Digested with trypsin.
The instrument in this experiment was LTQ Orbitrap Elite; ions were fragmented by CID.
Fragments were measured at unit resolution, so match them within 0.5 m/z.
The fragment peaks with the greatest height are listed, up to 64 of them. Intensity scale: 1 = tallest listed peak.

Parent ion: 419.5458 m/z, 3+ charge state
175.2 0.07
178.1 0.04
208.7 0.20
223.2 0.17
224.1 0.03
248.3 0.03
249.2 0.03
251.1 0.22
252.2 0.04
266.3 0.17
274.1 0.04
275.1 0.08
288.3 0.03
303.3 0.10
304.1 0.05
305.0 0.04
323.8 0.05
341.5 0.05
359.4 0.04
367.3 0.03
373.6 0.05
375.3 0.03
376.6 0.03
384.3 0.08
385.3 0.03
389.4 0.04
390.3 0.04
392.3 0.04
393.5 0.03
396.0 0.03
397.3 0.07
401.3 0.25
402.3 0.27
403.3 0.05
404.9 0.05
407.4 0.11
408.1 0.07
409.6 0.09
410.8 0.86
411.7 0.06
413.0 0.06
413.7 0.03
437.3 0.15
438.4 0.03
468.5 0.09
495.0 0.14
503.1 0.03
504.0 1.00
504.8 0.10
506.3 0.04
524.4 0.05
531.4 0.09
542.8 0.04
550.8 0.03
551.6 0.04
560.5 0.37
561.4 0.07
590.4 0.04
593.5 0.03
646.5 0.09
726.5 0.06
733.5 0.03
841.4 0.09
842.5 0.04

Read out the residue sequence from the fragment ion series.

In neutral form, the 3+ precursor at m/z 419.5458 has a mass of 1255.616 Da.

y ladder from the C-terminus, baseline water + proton = 19.018:
y1 175.2: +156.2 = R
y2 303.3: +128.1 = K/Q
y4 531.4: +228.1 = a gap (could be D + L/I, or E + V, or M + P, or N + N, in either order)
y5 646.5: +115.1 = D
y6 733.5: +87.0 = S
Intact peptide (MH+) less the final y ion: 523.1 = a stretch of undetermined residues

We read the b series from the N-terminus, starting from a proton (1.007):
b2 251.1: +250.1 = a gap (could be C + F, or C + M(+15.99), or H + L/I, or S + Y, in either order)
b? 437.3: +186.2 = a gap (could be W, or A + D, or E + G, or S + V, in either order)
b? 524.4: +87.1 = S
b? 726.5: +202.1 = a gap (could be A + M, or C + V, or D + S, or T + T, in either order)
b? 841.4: +114.9 = D
Subtracting water and the last b ion from MH+: 397.2 = a stretch of undetermined residues

Given the precursor mass, the b ion at 841.4 and the y ion at 303.3 break bonds that are 112.9 apart: L/I

Sequence with mass gaps: <gap 250.1><gap 186.2>SSDDL(K/Q)R. Read L as L or I.

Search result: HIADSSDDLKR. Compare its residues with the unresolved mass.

HI accounts for the 250.1 gap (calc. 250.143).
AD accounts for the 186.2 gap (calc. 186.064).
Whole peptide: calculated 1255.616 Da, measured 1255.616.

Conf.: near certain, 99%
Annotation: {"175.2": "y1", "208.7": "y3^2+", "223.2": "a2", "251.1": "b2", "266.3": "y4^2+", "303.3": "y2", "323.8": "y5^2+", "367.3": "y6^2+", "410.8": "y7^2+", "437.3": "b4", "438.4": "b4 13C", "468.5": "y8^2+", "495.0": "y9-H2O^2+", "504.0": "y9^2+", "506.3": "b5-H2O", "524.4": "b5", "531.4": "y4", "560.5": "y10^2+", "646.5": "y5", "726.5": "b7", "733.5": "y6", "841.4": "b8", "842.5": "b8 13C"}